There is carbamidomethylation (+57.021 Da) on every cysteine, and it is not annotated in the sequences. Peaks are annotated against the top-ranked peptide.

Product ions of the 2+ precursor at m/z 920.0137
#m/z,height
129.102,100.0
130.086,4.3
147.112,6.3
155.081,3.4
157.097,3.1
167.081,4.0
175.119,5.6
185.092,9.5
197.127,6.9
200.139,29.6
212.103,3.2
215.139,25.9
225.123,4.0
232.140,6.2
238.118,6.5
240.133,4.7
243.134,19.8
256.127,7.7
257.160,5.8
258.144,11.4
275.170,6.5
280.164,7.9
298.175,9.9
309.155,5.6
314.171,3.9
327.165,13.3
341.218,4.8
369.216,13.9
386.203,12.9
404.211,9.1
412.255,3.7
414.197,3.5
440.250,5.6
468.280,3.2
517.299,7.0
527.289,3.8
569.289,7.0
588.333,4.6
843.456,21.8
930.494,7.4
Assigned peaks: y1 +K = 147.112; y2 +Q = 275.170; y3 +E = 404.211; y4 +I = 517.299; y5 +A = 588.333; y8 +PGT = 843.456; y9 +S = 930.494; b2 +EL = 243.134; b3 +A = 314.171; y1-H2O = 129.102; y1-NH3 = 130.086; y2-H2O = 257.160; y2-NH3 = 258.144; y3-H2O = 386.203; b2-H2O = 225.123; a2 = 215.139; internal PGT-H2O = 238.118; internal PGT = 256.127; internal PSI-H2O = 280.164; internal PSI = 298.175; internal PGTA = 327.165; internal PSIA = 369.216; internal PGTAI = 440.250; internal PSIAV = 468.280; internal PGTAIE = 569.289
Best match: ELAKPSIAVSPGTAIEQK
Probability correct: 99%
Order taken from the database: E1-L2, K4-V9, P11-T13

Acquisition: Conditions of this sample: run type: standard. Fragmented by HCD. Material: synthetic peptides.